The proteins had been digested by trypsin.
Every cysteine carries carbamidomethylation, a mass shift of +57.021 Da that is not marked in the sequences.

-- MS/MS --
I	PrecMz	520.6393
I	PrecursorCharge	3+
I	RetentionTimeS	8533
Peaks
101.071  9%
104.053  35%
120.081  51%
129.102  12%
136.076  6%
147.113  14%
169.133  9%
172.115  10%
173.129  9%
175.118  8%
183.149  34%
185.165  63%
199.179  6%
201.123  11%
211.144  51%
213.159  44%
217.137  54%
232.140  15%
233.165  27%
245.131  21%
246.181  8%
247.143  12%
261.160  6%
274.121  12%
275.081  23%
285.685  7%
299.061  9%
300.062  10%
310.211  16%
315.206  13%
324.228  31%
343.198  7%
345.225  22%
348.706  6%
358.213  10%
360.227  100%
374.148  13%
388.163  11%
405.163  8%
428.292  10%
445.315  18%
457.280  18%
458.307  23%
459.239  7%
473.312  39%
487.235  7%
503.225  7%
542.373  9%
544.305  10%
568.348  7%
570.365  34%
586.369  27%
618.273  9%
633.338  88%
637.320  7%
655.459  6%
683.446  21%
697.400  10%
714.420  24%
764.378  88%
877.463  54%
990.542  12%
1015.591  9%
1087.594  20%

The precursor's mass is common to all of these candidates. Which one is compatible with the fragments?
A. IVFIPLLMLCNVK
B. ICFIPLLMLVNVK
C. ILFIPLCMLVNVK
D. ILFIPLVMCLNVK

Answer: A (IVFIPLLMLCNVK).

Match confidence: firm
Labelled peaks: 104.05 (immonium M), 120.08 (immonium F), 129.10 (y1-H2O+), 147.11 (y1+), 183.15 (internal-IP-CO), 185.17 (a2+), 211.14 (internal-IP), 213.16 (b2+), 217.14 (internal-LM-CO), 233.17 (internal-FI-CO), 245.13 (internal-LM), 246.18 (y2+), 247.14 (internal-VF), 261.16 (internal-FI), 274.12 (internal-LC), 275.08 (internal-CN), 324.23 (internal-IPL), 343.20 (y3-NH3+), 358.21 (internal-FIP), 360.23 (b3+), 374.15 (internal-CNV), 388.16 (internal-LCN), 405.16 (internal-MLC), 445.32 (a4+), 457.28 (internal-VFIP), 473.31 (b4+), 487.24 (internal-LCNV), 503.23 (y4-NH3+), 542.37 (a5+), 544.31 (y9++), 568.35 (internal-PLLML), 570.37 (b5+), 633.34 (y5+), 683.45 (b6+), 764.38 (y6+), 877.46 (y7+), 990.54 (y8+), 1087.59 (y9+)